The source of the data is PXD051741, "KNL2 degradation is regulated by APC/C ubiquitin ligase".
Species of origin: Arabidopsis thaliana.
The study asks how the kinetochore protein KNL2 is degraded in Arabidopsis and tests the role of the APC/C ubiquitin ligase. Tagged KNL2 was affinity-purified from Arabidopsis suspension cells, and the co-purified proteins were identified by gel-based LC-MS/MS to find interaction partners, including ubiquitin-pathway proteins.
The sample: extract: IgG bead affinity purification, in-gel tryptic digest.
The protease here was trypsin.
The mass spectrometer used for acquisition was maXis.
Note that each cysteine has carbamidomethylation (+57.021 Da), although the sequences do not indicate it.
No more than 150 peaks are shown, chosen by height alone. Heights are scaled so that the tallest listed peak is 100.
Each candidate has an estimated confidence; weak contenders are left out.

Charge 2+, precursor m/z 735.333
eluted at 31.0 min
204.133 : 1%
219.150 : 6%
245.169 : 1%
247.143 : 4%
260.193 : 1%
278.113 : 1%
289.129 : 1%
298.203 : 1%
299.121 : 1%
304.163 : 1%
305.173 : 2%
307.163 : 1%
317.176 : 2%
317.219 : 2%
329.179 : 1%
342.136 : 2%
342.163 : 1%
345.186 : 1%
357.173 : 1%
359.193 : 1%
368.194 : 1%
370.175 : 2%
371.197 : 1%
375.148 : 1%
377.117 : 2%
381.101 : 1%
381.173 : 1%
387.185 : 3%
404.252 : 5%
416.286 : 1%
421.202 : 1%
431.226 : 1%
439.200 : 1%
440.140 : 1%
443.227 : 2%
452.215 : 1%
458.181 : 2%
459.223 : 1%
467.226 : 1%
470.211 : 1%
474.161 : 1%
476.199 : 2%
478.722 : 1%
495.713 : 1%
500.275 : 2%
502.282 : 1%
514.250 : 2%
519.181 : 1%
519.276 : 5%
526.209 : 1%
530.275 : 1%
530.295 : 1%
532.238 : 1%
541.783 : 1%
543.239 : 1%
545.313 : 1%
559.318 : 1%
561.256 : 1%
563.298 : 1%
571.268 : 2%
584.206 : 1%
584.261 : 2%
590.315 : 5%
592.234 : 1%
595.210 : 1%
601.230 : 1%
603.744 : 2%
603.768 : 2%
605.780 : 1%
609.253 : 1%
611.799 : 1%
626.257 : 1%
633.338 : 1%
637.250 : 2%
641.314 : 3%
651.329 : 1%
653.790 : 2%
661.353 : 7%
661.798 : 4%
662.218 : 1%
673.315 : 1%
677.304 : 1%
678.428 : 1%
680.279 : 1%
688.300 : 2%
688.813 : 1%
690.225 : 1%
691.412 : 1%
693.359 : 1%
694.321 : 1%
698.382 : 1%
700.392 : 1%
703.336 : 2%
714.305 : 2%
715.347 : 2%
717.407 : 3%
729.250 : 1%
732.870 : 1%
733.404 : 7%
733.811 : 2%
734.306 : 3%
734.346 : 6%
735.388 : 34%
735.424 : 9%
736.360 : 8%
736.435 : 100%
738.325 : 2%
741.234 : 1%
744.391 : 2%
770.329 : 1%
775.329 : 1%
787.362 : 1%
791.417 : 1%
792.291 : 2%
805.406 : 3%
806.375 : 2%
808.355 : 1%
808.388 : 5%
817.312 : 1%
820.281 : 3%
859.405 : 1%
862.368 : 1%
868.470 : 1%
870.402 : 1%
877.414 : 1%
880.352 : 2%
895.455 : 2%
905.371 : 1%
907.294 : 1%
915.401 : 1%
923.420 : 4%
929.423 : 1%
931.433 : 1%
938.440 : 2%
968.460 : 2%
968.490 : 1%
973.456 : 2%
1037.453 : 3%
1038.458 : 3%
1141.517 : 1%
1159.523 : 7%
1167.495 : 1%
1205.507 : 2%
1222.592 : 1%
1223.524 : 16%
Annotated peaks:
ion	m/z
y2 +GK	204.133
y3 +I	317.219
y4 +S	404.252
y5 +D	519.276
y6 +A	590.315
y7 +A	661.353
y8 +M(ox)	808.388
y9 +D	923.420
y10 +N	1037.453
y12 +GE	1223.524
y13²⁺ +V	661.798
b2 +FV	247.143
b3 +G	304.163
b8	880.352
y8-CH4SO	744.391
y10-CH4SO	973.456
y12-CH4SO	1159.523
y12-H2O	1205.507
y12-NH3²⁺	603.744
b7-NH3	792.291
a2	219.150
precursor-CH4SO²⁺	703.336
internal ADSI	387.185
y10 iso1	1038.458
Peptide: FVGENDM(ox)AADSIGK
Posterior probability: 99%
Molecular formula: C61H96N16O24S | Order not shown by the fragments: G13-K14